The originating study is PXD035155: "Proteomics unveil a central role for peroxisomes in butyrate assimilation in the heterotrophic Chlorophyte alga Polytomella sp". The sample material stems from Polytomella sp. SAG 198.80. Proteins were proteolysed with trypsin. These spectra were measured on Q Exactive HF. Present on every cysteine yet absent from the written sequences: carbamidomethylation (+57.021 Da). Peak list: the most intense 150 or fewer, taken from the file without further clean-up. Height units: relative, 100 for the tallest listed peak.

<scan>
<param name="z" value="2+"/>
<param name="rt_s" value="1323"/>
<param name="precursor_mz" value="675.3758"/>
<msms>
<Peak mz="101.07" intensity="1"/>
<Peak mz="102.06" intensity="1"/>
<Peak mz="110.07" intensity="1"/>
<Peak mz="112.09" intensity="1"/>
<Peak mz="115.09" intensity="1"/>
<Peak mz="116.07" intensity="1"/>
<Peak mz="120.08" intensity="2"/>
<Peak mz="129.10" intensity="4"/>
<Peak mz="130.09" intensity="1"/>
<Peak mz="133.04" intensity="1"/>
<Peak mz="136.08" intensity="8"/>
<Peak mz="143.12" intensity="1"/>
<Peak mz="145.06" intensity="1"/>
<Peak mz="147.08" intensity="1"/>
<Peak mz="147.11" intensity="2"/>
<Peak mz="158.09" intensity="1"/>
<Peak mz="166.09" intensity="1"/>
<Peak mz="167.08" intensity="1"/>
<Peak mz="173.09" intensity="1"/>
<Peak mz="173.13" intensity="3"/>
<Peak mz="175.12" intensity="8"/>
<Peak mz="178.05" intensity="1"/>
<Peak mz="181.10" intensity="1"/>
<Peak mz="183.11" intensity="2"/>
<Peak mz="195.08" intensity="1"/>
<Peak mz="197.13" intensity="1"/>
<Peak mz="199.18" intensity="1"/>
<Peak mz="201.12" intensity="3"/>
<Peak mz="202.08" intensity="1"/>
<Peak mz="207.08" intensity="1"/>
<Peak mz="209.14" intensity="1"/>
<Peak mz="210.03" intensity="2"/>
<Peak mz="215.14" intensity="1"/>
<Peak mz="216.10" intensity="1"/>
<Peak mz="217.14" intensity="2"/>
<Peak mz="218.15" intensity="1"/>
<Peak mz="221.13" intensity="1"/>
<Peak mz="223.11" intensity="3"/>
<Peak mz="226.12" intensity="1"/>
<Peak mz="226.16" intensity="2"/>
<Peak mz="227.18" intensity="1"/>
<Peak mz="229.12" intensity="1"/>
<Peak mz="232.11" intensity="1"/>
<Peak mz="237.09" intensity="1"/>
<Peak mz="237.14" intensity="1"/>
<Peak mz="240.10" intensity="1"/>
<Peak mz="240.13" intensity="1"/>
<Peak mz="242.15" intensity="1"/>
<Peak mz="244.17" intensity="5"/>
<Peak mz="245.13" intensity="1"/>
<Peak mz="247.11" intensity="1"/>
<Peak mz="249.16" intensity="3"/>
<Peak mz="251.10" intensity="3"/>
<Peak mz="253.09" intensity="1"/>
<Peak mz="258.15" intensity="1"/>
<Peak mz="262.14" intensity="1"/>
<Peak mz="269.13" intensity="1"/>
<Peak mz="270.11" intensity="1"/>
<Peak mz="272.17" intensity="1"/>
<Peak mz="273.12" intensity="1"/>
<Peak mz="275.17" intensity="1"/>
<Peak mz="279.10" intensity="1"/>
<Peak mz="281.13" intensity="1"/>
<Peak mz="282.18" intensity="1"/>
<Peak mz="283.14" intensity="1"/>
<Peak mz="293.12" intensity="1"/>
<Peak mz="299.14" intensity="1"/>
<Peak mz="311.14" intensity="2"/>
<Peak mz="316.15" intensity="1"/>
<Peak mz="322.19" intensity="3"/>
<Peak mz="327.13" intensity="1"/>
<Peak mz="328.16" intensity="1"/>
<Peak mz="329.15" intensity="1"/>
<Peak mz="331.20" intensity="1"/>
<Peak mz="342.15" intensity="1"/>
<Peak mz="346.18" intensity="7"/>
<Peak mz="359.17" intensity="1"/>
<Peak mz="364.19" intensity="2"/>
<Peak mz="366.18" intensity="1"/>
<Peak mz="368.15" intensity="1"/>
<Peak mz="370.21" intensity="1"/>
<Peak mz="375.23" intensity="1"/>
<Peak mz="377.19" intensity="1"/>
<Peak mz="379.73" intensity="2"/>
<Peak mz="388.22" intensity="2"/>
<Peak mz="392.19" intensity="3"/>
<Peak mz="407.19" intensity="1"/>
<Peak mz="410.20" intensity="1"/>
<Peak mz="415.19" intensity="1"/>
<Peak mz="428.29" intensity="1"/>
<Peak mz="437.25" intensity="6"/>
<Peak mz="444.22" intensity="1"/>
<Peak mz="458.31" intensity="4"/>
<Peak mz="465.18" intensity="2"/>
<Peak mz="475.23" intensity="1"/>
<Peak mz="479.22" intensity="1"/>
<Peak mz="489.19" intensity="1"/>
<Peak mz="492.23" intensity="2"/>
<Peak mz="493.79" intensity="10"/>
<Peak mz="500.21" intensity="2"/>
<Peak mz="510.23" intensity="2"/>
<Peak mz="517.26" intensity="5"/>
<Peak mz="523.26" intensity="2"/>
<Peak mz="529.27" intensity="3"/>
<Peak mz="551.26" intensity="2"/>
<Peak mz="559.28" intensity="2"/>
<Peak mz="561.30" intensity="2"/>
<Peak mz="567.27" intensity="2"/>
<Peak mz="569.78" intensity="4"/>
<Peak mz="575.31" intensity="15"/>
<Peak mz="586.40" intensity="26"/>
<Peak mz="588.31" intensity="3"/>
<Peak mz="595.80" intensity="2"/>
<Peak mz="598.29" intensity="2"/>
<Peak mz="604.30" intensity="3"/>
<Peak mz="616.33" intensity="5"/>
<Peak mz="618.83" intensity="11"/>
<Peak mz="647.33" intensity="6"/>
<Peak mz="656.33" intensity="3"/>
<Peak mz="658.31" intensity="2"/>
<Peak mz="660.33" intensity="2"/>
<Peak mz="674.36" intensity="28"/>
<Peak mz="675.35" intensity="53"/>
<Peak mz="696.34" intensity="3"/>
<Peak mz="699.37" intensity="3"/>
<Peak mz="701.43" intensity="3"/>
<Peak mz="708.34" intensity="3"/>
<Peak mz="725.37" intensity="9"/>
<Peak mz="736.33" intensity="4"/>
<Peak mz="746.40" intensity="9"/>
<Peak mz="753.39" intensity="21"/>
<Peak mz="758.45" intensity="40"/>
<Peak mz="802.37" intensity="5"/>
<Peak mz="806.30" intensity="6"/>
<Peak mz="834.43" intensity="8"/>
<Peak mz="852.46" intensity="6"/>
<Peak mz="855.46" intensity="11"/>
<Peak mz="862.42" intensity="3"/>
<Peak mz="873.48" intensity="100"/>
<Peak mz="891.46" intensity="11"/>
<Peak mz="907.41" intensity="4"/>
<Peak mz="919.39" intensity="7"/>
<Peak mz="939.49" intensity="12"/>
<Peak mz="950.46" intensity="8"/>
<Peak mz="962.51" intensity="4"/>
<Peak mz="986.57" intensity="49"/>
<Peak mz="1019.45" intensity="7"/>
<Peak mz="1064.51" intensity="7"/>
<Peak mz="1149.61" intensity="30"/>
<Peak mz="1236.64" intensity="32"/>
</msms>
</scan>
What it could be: {"ISYIDGDKGILR": "99%"}
PTMs: none
Molecular formula: C60H100N16O19
Monoisotopic mass: 1348.7351 Da
Precursor mass error: +1.5 ppm
Bond coverage: 10 of 11
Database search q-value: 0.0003
Source protein: Citrate synthase (PPAR00522_LOCUS16963, A0A7S0VEM7)
Position in protein: 88-99
Neutral mass: 1348.737 Da
What each peak is: 112.09: Imm-R-NH3, 136.08: Imm-Y, 158.09: y1-NH3+, 173.13: a2+, 175.12: y1+, 183.11: b2-H2O+, 199.18: int IL-CO, 201.12: b2+, 223.11: int SY-CO, 227.18: int IL, 229.12: int ID, 251.10: int SY, 346.18: b3-H2O+, 364.19: b3+, 379.73: y7++, 437.25: y8++, 458.31: y4+, 475.23: b9++, 479.22: int SYID, 493.79: y9++, 523.26: b10-NH3++, 575.31: y10++, 586.40: y5+, 588.31: b11++, 618.83: y11++, 701.43: y6+, 758.45: y7+, 855.46: y8-H2O+, 873.48: y8+, 986.57: y9+, 1149.61: y10+, 1236.64: y11+